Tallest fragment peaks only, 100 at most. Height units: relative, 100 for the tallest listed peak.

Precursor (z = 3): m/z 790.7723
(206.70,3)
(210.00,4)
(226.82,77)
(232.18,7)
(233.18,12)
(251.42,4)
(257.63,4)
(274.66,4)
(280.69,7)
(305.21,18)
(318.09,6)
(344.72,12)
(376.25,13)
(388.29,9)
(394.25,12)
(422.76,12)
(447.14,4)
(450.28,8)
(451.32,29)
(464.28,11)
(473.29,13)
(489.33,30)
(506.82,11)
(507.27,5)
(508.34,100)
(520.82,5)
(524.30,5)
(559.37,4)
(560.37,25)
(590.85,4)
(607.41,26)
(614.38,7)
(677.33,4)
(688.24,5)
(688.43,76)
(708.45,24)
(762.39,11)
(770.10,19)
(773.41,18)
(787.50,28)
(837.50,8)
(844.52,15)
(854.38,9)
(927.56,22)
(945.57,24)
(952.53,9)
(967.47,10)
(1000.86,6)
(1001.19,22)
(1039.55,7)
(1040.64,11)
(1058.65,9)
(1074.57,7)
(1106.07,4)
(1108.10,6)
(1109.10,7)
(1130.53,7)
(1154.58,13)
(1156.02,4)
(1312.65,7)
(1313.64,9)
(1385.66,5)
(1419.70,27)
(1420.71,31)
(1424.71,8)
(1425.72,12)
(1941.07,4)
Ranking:
  (tmtpro)-AIAQVGTISAN(deam)SDETVGK(tmtpro)	98%
Modifications: a TMTpro tag on the N-terminus, deamidation on N11 and a TMTpro tag on K18 | Monoisotopic mass: 2369.2935 Da | Bond coverage: 16 of 17 | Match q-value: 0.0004 | Observed mass: 2369.295 Da
Peak assignments:
* 508.34 = y2
* 688.43 = b4
* 489.33 = b2
* 451.32 = y1
* 787.50 = b5
* 607.41 = y3
* 560.37 = b3
* 945.57 = b7
* 708.45 = y4
* 927.56 = b7-H2O
* 305.21 = tag ion
* 844.52 = b6
* 1154.58 = y8
* 376.25 = b1
* 1040.64 = b8-H2O
* 952.53 = y6
* 1058.65 = b8
* 1313.64 = y10 isotope
* 837.50 = y5
* 1312.65 = y10
* 1039.55 = y7
* 318.09 = int(N(deam)SD)
* 447.14 = int(N(deam)SDE)

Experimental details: The proteins were cleaved with trypsin. Spectrometer: Orbitrap Fusion Lumos.